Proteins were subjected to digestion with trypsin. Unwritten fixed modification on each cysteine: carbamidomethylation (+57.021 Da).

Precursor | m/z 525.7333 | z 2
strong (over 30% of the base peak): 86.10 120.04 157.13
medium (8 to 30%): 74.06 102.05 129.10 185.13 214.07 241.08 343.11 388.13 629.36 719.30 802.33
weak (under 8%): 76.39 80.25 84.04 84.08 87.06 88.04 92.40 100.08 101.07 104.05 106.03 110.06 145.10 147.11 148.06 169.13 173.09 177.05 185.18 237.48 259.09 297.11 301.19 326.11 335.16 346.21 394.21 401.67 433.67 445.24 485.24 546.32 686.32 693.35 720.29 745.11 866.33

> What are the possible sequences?
- ALM[Oxidation]CEEGPK: 0.95

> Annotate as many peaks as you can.
84.04 (immonium E-H2O); 84.08 (immonium K-NH3); 86.10 (immonium L/I); 102.05 (immonium E); 104.05 (immonium M); 129.10 (y(1)-H2O); 147.11 (y(1)); 157.13 (a(2)); 185.13 (b(2)); 301.19 (y(3)); 401.67 (y(7)-CH4SO^2); 433.67 (y(7)^2); 719.30 (y(6)); 866.33 (y(7))